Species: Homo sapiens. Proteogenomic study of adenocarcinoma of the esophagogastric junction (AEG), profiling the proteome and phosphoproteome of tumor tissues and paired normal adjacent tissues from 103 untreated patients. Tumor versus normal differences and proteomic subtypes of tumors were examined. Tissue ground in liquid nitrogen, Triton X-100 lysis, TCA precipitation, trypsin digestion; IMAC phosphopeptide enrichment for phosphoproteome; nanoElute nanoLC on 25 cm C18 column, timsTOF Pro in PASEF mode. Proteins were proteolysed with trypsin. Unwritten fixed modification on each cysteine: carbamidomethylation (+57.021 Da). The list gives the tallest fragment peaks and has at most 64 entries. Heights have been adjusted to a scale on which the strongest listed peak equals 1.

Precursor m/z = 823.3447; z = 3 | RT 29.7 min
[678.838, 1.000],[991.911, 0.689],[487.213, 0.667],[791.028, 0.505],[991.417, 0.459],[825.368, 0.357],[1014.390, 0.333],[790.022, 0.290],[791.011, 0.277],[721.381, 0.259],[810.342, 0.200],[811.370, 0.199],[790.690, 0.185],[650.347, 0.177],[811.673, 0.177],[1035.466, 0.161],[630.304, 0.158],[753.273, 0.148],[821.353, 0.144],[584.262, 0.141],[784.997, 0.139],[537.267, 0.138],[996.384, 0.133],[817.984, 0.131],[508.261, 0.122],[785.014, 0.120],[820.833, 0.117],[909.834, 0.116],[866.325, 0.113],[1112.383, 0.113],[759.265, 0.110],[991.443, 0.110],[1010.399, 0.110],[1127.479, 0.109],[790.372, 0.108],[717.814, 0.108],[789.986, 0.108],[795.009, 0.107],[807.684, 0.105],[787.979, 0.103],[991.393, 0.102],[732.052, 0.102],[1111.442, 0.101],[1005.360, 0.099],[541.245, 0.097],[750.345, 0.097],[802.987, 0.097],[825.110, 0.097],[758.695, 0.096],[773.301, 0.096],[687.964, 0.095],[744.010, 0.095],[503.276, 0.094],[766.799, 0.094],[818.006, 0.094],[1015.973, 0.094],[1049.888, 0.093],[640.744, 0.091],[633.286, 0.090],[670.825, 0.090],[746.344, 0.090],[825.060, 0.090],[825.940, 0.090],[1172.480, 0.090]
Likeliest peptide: DKDQPPS[Phospho]PS[Phospho]PPPQSEALSSTSR [high]
Monoisotopic mass: 2467.0305 Da
Precursor mass error: -7.4 ppm
Cleavages seen: 7 of 21
Organism: Homo sapiens
Observed mass: 2467.012 Da
Fragment assignments: 487.213 b4 | 537.267 y5 | 584.262 b5 | 630.304 y12++ | 650.347 y6 | 678.838 y13++ | 721.381 y7 | 750.345 b7-H3PO4 | 790.690 precursor-H3PO4+++ | 791.028 precursor-H3PO4+++ 13C | 991.417 y18++ | 991.911 y18++ 13C | 1014.390 b9-H3PO4 | 1111.442 b10-H3PO4 | 1112.383 b9